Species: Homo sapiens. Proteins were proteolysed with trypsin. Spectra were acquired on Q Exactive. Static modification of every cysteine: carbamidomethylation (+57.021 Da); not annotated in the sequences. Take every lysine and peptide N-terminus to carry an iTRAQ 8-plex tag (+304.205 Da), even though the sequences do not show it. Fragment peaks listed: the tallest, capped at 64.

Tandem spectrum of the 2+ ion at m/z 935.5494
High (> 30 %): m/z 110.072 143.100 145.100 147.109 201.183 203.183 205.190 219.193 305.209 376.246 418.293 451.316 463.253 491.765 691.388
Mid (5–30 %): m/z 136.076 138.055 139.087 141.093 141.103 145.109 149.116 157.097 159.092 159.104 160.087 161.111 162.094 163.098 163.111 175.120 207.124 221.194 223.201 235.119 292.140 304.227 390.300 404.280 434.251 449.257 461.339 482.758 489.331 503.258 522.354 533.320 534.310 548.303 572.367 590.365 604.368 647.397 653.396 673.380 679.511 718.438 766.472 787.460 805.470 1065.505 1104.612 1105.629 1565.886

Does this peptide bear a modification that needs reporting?
No modifications to list.

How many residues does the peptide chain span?
13 residues.

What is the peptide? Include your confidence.
AITGASLADIMAK [near certain, 99%]

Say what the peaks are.
305.209: cleaved tag, 376.246: b1, 451.316: y1, 461.339: a2, 489.331: b2, 522.354: y2, 533.320: y7++, 572.367: b3-H2O, 647.397: b4, 653.396: y3, 691.388: y11++, 718.438: b5, 766.472: y4, 787.460: b6-H2O, 805.470: b6, 1104.612: b9